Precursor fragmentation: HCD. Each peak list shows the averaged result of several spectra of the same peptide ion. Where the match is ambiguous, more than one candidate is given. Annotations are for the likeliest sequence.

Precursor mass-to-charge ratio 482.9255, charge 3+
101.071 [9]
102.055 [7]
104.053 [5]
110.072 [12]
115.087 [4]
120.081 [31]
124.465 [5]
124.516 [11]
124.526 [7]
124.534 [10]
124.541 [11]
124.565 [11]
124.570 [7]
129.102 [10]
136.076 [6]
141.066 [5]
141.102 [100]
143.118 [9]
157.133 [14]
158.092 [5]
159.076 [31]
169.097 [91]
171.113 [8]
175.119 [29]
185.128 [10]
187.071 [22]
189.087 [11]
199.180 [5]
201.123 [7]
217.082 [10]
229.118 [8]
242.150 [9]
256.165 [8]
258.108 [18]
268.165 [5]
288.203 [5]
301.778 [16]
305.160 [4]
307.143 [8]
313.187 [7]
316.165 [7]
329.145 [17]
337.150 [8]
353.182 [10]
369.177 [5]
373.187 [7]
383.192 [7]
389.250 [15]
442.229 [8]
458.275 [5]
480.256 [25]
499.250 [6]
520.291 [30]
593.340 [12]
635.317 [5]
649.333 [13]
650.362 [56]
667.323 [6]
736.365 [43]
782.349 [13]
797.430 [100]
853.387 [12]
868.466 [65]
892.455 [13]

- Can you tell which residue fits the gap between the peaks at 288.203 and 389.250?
  The residue mass of threonine (T) is 101.048, which matches the gap of 101.047.

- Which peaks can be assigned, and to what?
  y1 +R	175.119
y2 +I	288.203
y3 +T	389.250
y4 +M	520.291
y5 +E	649.333
y6 +S	736.365
y8 +GV	892.455
b2 +DA	187.071
b3 +A	258.108
b4 +A	329.145
b5 +L	442.229
y1-NH3	158.092
y5-H2O++	316.165
a2	159.076
int. AAL	256.165
immonium E	102.055
immonium M	104.053

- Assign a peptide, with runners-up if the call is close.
  DAAALLGVSEMTIR - 0.99

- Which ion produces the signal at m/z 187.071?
  m/z 187.071 represents b2, namely the first 2 residues (DA), charge 1+.

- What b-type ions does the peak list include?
  b2, b3, b4 and b5.

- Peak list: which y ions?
  y1, y2, y3, y4, y5, y6 and y8.